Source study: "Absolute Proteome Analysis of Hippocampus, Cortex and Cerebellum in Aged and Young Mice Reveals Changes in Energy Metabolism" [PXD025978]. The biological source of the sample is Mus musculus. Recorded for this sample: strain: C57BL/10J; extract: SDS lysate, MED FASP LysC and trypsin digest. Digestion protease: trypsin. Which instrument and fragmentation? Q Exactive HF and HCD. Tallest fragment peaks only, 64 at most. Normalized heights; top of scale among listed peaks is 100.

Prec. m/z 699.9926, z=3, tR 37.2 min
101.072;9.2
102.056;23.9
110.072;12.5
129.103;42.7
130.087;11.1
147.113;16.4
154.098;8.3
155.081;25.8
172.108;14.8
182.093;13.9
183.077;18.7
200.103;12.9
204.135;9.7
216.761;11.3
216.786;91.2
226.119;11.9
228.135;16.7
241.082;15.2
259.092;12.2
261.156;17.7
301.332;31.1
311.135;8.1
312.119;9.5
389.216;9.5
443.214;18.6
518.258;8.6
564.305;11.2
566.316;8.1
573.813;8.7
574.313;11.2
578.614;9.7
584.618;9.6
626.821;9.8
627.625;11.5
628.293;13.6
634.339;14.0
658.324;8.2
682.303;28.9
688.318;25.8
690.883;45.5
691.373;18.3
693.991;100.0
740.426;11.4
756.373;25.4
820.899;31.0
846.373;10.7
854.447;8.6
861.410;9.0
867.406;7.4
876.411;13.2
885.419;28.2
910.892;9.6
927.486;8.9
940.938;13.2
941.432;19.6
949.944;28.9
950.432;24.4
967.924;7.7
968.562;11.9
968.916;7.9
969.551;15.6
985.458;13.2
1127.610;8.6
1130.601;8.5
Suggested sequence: QAEEEDEHLERTLEQNK
Match confidence: almost certain
Chemical formula: C85H136N26O36; Monoisotopic mass: 2096.9611 Da; Error: -2.4 ppm; Share of listed intensity explained: 50%; Cleavages seen: 10 of 16; From protein: EH domain-binding protein 1 (Ehbp1, Q69ZW3); Location: 1202-1218; Protein's organism: Mus musculus; Precursor neutral mass: 2096.956 Da
Peak assignments: 147.113 is y1+, 261.156 is y2+, 389.216 is y3+, 518.258 is y4+, 634.339 is y10++, 756.373 is y12++, 820.899 is y13++, 885.419 is y14++, 949.944 is y15++, 985.458 is y16++, 200.103 is b2+, 129.103 is y1-H2O+, 130.087 is y1-NH3+, 876.411 is y14-H2O++, 940.938 is y15-H2O++, 941.432 is y15-NH3++, 182.093 is b2-H2O+, 183.077 is b2-NH3+, 311.135 is b3-H2O+, 312.119 is b3-NH3+, 846.373 is b14-H2O++, 910.892 is b15-NH3++, 967.924 is b16-NH3++, 101.072 is a1+, 172.108 is a2+, 693.991 is precursor-H2O+++, 241.082 is EE-H2O internal, 259.092 is EE internal, 102.056 is imm(E), 110.072 is imm(H)